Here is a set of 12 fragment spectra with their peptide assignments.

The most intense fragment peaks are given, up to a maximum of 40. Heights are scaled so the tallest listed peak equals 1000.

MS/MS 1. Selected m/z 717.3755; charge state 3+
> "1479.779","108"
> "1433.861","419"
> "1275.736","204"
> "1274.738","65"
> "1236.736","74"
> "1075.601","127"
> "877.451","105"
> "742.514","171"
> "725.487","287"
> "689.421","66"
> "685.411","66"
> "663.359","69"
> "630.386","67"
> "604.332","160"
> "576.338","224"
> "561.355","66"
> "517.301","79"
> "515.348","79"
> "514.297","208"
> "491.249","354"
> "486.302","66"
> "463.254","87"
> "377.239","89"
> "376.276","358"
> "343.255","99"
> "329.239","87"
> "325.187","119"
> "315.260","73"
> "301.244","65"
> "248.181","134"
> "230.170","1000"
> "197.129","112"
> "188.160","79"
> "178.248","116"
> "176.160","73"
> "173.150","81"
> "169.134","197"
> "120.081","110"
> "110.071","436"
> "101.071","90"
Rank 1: [TMT6plex]-FHPEHFVC[Carbamidomethyl]AFC[Carbamidomethyl]LK[TMT6plex]
Conf.: probable
Assigned peaks: tag ion = 230.170, imm H = 110.071, y1 = 376.276, b2 = 514.297, imm F = 120.081, b5 = 877.451, b1 = 377.239, a2 = 486.302

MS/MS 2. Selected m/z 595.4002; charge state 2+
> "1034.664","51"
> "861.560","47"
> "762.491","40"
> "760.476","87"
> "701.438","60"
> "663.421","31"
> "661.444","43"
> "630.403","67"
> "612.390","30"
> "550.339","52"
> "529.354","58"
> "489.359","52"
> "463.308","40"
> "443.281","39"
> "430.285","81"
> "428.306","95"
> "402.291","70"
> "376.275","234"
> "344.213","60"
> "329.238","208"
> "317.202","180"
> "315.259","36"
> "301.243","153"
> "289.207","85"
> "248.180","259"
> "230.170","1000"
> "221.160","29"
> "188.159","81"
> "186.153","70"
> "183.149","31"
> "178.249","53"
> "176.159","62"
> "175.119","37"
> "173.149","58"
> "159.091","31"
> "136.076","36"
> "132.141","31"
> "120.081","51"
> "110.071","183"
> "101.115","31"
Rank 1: [TMT6plex]-VVTTAIK[TMT6plex]
Conf.: secure
Assigned peaks: tag ion = 230.170, y1 = 376.275, b1 = 329.238, a1 = 301.243, b2 = 428.306, b4 = 630.403, b5 = 701.438, b3 = 529.354, y2 = 489.359, y6 = 861.560, y4 = 661.444, y5 = 762.491, b4-H2O = 612.390

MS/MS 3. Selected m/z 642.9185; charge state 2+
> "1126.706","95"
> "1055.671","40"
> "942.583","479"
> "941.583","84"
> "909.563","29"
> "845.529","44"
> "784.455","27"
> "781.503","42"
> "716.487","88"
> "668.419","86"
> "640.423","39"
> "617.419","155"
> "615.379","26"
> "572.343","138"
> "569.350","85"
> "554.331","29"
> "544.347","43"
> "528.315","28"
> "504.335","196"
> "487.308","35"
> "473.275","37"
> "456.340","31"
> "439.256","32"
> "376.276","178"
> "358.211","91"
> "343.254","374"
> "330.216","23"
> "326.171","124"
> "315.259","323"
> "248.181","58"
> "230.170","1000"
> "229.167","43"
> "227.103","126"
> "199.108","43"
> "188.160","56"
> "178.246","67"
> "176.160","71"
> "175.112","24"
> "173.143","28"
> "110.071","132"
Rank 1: [TMT6plex]-LPEVIQK[TMT6plex]
Conf.: secure
Assigned peaks: tag ion = 230.170, y6 = 942.583, b1 = 343.254, a1 = 315.259, y2 = 504.335, y1 = 376.276, y3 = 617.419, int(PE) = 227.103, int(PEV) = 326.171, y4 = 716.487, b4 = 668.419, b3 = 569.350, y5 = 845.529, int(PE-CO) = 199.108, b5 = 781.503, a4 = 640.423, y2-NH3 = 487.308, int(PEVI) = 439.256, b6 = 909.563

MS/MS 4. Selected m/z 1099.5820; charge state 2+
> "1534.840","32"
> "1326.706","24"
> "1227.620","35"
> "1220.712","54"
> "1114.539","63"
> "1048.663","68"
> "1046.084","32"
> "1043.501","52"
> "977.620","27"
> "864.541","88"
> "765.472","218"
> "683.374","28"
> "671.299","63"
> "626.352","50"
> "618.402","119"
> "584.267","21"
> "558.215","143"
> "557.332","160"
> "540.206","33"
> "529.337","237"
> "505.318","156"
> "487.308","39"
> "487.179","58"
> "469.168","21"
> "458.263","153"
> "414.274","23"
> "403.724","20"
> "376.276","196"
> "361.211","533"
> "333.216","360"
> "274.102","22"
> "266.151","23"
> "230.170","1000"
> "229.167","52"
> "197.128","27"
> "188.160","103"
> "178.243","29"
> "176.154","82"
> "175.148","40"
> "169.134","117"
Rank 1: [TMT6plex]-M[Oxidation]PVC[Carbamidomethyl]GSTGDALVFIEK[TMT6plex]
Conf.: secure
Assigned peaks: tag ion = 230.170, y4 = 765.472, y1 = 376.276, y2 = 505.318, y3 = 618.402, y5 = 864.541, y7 = 1048.663, y9 = 1220.712, y2-H2O = 487.308, y6 = 977.620, int(TGD) = 274.102

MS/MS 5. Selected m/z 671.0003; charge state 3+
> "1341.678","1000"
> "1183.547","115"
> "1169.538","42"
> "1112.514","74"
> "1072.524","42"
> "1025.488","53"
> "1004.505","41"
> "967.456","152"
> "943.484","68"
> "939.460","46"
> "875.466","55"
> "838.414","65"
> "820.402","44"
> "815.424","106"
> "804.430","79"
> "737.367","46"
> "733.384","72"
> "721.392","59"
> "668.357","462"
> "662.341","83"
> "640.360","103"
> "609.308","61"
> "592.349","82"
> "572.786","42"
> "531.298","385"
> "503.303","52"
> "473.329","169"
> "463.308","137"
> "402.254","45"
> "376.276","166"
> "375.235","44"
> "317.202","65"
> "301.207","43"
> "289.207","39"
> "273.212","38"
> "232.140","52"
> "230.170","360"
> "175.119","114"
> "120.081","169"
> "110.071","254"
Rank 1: [TMT6plex]-TAEHFQEAM[Oxidation]EESK[TMT6plex]
Conf.: secure
Assigned peaks: b4 = 668.357, b3 = 531.298, tag ion = 230.170, imm H = 110.071, imm F = 120.081, y1 = 376.276, y2 = 463.308, b5 = 815.424, a4 = 640.360, y3 = 592.349, y5-CH4SO = 804.430, b6 = 943.484, y4 = 721.392, y6-CH4SO = 875.466, a3 = 503.303, y6 = 939.460, b2 = 402.254, b7 = 1072.524, y7-CH4SO = 1004.505

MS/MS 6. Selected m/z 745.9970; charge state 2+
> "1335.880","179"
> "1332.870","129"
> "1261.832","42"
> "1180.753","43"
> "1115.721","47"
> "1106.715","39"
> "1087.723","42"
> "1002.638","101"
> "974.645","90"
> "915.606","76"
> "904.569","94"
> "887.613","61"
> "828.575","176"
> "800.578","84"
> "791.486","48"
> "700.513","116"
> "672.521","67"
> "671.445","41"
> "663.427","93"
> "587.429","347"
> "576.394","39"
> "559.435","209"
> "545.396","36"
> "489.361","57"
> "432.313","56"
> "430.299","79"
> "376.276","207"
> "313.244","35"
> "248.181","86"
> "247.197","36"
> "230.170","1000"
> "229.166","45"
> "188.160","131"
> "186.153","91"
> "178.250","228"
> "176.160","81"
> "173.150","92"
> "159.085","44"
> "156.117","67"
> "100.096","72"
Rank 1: [TMT6plex]-K[TMT6plex]LQSSLK[TMT6plex]
Conf.: secure
Assigned peaks: tag ion = 230.170, b1 = 587.429, a1 = 559.435, y1 = 376.276, b3 = 828.575, b2 = 700.513, b5 = 1002.638, y6 = 904.569, y4 = 663.427, a5 = 974.645, a3 = 800.578, b4 = 915.606, a2 = 672.521, a4 = 887.613, y2 = 489.361, y5 = 791.486, b6 = 1115.721, a6 = 1087.723, y3 = 576.394

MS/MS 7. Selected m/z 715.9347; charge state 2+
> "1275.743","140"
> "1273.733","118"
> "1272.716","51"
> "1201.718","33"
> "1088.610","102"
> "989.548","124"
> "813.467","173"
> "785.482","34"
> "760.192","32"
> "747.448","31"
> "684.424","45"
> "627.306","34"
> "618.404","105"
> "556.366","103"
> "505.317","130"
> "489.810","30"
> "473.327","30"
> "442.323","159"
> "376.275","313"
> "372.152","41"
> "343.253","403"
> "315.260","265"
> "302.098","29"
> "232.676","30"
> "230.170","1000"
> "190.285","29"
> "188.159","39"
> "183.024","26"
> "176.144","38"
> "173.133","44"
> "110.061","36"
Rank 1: [TMT6plex]-LVNQEIEK[TMT6plex]
Conf.: secure
Assigned peaks: tag ion = 230.170, b1 = 343.253, y1 = 376.275, a1 = 315.260, b5 = 813.467, b2 = 442.323, y2 = 505.317, y6 = 989.548, y3 = 618.404, b3 = 556.366, y7 = 1088.610, b4 = 684.424, int(NQE) = 372.152, y4 = 747.448

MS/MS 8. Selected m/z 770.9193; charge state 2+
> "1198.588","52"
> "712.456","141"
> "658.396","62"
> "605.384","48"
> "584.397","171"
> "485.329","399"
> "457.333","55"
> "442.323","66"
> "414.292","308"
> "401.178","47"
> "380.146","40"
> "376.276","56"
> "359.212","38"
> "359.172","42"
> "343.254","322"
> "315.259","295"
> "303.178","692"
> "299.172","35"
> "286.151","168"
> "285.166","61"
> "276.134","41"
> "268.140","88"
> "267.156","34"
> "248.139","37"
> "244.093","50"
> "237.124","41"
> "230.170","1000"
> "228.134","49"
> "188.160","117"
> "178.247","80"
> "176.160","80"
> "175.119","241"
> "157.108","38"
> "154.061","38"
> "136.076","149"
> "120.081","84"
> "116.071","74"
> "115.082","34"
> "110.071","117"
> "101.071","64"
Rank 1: [TMT6plex]-IAAVQFTYDQR
Conf.: secure
Assigned peaks: tag ion = 230.170, y2 = 303.178, b3 = 485.329, b1 = 343.254, b2 = 414.292, a1 = 315.259, y1 = 175.119, b4 = 584.397, y2-NH3 = 286.151, imm Y = 136.076, b5 = 712.456, imm F = 120.081, imm Q = 101.071, y2-H2O = 285.166, a3 = 457.333, y10 = 1198.588, int(DQ) = 244.093, int(VQ) = 228.134, y3-NH3 = 401.178, int(QF) = 276.134, int(TYD) = 380.146, y1-H2O = 157.108, int(QF-CO) = 248.139, int(AVQ) = 299.172

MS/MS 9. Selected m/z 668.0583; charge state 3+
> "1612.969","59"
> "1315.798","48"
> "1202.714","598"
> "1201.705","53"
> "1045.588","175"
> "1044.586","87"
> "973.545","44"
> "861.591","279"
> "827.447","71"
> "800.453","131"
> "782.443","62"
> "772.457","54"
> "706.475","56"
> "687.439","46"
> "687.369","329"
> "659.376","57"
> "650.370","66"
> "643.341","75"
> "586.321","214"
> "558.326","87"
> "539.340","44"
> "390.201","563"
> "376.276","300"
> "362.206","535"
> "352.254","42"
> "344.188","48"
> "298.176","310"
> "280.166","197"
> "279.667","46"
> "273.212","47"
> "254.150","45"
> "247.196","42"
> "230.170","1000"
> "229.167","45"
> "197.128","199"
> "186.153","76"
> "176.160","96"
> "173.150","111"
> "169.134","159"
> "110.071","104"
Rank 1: [TMT6plex]-C[Carbamidomethyl]PVTIPEDQK[TMT6plex]K[TMT6plex]
Conf.: secure
Assigned peaks: tag ion = 230.170, y6 = 1202.714, b1 = 390.201, a1 = 362.206, b4 = 687.369, int(PVT) = 298.176, y1 = 376.276, y3 = 861.591, b3 = 586.321, int(PV) = 197.128, int(PVT-H2O) = 280.166, int(PV-CO) = 169.134, b5 = 800.453, a3 = 558.326, int(PEDQK[TMT6plex]) = 827.447, b5-H2O = 782.443, y10 = 1612.969, a4 = 659.376, a5 = 772.457, y7 = 1315.798

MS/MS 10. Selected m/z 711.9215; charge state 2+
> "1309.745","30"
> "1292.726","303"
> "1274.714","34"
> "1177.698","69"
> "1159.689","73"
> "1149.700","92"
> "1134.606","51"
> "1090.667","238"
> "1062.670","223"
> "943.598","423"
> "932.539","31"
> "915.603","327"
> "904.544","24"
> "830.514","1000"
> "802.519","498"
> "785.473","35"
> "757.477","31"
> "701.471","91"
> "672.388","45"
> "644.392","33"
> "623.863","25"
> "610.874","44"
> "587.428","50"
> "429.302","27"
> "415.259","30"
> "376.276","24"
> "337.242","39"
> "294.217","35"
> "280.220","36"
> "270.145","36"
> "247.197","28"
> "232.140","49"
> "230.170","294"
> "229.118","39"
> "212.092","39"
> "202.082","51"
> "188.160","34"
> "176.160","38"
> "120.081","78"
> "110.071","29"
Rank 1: [TMT6plex]-K[TMT6plex]NELFSNL
Conf.: secure
Assigned peaks: b3 = 830.514, a3 = 802.519, b4 = 943.598, a4 = 915.603, tag ion = 230.170, b5 = 1090.667, a5 = 1062.670, a6 = 1149.700, b2 = 701.471, imm F = 120.081, b6-H2O = 1159.689, b6 = 1177.698, int(SN) = 202.082, b1 = 587.428, y2-NH3 = 229.118, b7-NH3 = 1274.714

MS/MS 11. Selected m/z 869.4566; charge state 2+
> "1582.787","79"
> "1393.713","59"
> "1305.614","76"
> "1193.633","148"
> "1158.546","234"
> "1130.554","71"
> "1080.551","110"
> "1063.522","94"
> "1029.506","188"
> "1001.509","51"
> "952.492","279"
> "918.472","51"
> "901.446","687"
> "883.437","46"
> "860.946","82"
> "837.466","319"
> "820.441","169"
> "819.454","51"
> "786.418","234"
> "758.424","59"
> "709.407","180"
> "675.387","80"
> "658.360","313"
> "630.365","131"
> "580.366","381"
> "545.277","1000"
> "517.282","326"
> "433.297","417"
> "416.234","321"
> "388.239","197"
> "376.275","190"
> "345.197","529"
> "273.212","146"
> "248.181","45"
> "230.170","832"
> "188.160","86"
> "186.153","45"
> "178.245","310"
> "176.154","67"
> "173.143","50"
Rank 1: [TMT6plex]-DAELQDQEFGK[TMT6plex]
Conf.: secure
Assigned peaks: b3 = 545.277, tag ion = 230.170, b6 = 901.446, b1 = 345.197, y2 = 433.297, y3 = 580.366, a3 = 517.282, b2 = 416.234, y5 = 837.466, b4 = 658.360, y6 = 952.492, b5 = 786.418, b8 = 1158.546, a2 = 388.239, y1 = 376.275, b7 = 1029.506, y4 = 709.407, y5-NH3 = 820.441, y8 = 1193.633, a4 = 630.365, y7 = 1080.551, y7-NH3 = 1063.522, precursor-NH3²⁺ = 860.946, b9 = 1305.614, a8 = 1130.554, y10 = 1393.713, a5 = 758.424, y5-H2O = 819.454, a7 = 1001.509, b6-H2O = 883.437

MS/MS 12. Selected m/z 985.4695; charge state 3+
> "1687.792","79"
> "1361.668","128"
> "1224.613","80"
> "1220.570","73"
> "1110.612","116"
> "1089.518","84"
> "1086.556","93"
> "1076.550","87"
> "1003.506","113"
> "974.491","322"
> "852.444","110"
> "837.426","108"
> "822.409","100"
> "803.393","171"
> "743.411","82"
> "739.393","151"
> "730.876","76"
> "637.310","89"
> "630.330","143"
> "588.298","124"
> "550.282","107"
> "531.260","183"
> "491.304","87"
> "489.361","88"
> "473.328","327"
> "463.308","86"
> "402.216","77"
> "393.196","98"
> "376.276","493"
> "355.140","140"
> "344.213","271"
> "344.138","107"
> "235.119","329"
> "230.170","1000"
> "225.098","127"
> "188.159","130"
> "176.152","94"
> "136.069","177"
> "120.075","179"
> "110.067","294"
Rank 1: [TMT6plex]-NPM[Oxidation]TNYTTVPQELMDHSISPFMR
Conf.: probable
Assigned peaks: tag ion = 230.170, y8 = 974.491, b1 = 344.213, b5 = 803.393, b5-CH4SO = 739.393, b3 = 588.298, b7-CH4SO = 1003.506, y7 = 837.426, y4 = 550.282, y5 = 637.310, y9 = 1089.518, y14 = 1687.792, y10 = 1220.570

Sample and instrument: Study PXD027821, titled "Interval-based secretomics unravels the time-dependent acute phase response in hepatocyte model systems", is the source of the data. The sample was obtained from Homo sapiens. Protein cleavage by trypsin. Run on Q Exactive.